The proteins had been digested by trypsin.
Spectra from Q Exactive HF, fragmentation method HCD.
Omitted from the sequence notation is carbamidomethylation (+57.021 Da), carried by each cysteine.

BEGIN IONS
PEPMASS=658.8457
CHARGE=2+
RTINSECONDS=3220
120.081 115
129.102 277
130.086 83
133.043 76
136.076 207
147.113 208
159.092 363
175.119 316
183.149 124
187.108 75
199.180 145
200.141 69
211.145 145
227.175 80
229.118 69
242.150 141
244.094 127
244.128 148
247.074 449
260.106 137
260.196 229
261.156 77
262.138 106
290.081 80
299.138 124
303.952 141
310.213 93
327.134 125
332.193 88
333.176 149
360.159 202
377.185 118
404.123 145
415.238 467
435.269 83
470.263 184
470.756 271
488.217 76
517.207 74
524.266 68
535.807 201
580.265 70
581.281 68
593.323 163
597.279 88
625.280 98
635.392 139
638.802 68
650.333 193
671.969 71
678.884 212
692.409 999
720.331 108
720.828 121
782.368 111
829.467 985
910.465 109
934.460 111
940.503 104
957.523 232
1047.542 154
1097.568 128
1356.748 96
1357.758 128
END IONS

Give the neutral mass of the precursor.
In daltons, 1315.677, from (m/z − 1.00728) × 2.

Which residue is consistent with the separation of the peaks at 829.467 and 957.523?
The match is glutamine (Q): gap 128.056, residue mass 128.059.

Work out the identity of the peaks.
175.119: y1 +R
435.269: y3 +FL
635.392: y5 +SL
692.409: y6 +G
829.467: y7 +H
415.238: y7^2
957.523: y8 +Q
535.807: y9^2 +L
593.323: y10^2 +D
247.074: b2 +MD
360.159: b3 +L
488.217: b4 +Q
625.280: b5 +H
940.503: y8-17
470.263: y8-18^2
470.756: y8-17^2
597.279: a5
650.333: p-17^2
229.118: int(DL)
242.150: int(LQ)
120.081: imm(F)

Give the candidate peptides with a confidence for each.
MDLQHGSLFLR
Est. probability: 99%